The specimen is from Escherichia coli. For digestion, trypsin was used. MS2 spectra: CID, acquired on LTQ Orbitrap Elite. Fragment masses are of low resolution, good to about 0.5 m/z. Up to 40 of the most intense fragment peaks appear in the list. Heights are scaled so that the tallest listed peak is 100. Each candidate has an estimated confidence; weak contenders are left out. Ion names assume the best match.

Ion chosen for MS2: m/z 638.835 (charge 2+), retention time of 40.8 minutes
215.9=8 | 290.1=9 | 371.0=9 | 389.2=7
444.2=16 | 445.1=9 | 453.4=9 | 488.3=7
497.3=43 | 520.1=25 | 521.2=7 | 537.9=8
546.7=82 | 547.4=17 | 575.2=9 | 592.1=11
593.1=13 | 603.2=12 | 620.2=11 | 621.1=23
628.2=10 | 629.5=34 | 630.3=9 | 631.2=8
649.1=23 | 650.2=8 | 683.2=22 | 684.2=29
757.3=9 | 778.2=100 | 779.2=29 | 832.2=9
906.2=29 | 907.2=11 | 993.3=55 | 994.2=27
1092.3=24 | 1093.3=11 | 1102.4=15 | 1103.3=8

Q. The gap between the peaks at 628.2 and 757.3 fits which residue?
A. A gap of 129.1 fits glutamate (E), residue mass 129.0.

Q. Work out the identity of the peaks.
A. 290.1 -> y2 +DR | 389.2 -> y3 +V | 520.1 -> y4 +M | 649.1 -> y5 +E | 778.2 -> y6 +E | 906.2 -> y7 +K | 993.3 -> y8 +S | 497.3 -> y8(2+) | 1092.3 -> y9 +V | 546.7 -> y9(2+) | 603.2 -> y10(2+) +I | 371.0 -> b4 | 628.2 -> b6 +KE | 757.3 -> b7 +E | 1102.4 -> b10 +MVD | 488.3 -> y8-H2O(2+) | 629.5 -> parent-H2O(2+) | 521.2 -> y4 M+1 | 650.2 -> y5 M+1 | 779.2 -> y6 M+1 | 907.2 -> y7 M+1 | 994.2 -> y8 M+1 | 1093.3 -> y9 M+1 | 1103.3 -> b10 M+1

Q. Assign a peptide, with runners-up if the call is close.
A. AIVSKEEMVDR
P(correct): 0.99

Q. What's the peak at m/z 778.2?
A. The identity of the m/z 778.2 peak is y6: the last 6 residues (EEMVDR), charge 1+.

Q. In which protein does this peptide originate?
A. 2-methylisocitrate lyase (prpB, P77541), residues 130 to 140.

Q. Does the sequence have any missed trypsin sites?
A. The enzyme failed to cut after K5, giving a count of 1.

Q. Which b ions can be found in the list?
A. b4, b6, b7 and b10.